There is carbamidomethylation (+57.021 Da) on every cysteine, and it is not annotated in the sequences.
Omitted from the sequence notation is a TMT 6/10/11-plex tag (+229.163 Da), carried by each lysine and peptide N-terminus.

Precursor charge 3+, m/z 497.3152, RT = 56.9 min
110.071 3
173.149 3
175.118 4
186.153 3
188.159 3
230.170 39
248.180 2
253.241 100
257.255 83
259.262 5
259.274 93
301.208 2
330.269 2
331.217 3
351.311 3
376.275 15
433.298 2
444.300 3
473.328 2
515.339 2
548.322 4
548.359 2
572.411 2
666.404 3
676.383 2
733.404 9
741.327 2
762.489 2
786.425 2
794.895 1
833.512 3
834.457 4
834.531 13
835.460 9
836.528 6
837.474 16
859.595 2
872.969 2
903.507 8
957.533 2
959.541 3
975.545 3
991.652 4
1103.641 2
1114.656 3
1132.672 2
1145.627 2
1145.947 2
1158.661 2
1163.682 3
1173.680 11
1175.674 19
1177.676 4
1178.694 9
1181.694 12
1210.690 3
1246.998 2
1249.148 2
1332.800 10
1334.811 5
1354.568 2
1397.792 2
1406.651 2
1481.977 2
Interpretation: KGLGGAGDK
Assignment confidence: 90%
Modifications: only the fixed ones
Elemental formula: C57[13C]12H119N14[15N]3O18
Theoretical neutral mass: 1488.9233 Da
Error: +0.3 ppm
Backbone bonds with an ion: 5 of 8
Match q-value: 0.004
Species: Mytilus galloprovincialis
Neutral mass: 1488.924 Da
Residues whose order the peaks leave open: G2-L3, G5-A6, G7-D8
Annotation: tag ion at 230.170, y1 at 376.275, y6 at 733.404, y8 at 903.507, y3 at 548.322, b8 at 1114.656, y5 at 676.383

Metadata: Sample from Mytilus galloprovincialis. Enzymatic digestion was performed using trypsin. Acquisition instrument: LTQ Orbitrap Elite.